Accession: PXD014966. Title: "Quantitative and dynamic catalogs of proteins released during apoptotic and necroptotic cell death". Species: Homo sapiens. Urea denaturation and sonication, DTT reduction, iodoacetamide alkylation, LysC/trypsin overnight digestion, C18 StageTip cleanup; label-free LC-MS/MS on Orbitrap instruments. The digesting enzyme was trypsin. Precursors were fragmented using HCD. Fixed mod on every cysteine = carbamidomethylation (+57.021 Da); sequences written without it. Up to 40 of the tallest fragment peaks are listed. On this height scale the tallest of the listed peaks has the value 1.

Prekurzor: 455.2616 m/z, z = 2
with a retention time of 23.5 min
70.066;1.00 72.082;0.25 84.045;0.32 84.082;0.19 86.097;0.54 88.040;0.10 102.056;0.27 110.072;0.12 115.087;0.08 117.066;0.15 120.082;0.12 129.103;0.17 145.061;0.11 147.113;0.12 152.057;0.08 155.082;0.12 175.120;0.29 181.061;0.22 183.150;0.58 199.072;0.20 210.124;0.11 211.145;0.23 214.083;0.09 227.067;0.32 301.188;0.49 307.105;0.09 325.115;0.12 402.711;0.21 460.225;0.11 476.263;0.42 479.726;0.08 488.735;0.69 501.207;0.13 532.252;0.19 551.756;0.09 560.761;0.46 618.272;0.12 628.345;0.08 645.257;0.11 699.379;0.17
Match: PLAGAAGAPGK
Estimated probability: 65%
Observed mass: 908.509 Da
Labelled peaks:
70.066,P immonium
84.082,K-NH3 immonium
86.097,L/I immonium
129.103,y1-H2O
147.113,y1
183.150,a2
211.145,b2
301.188,y3
628.345,y8
699.379,y9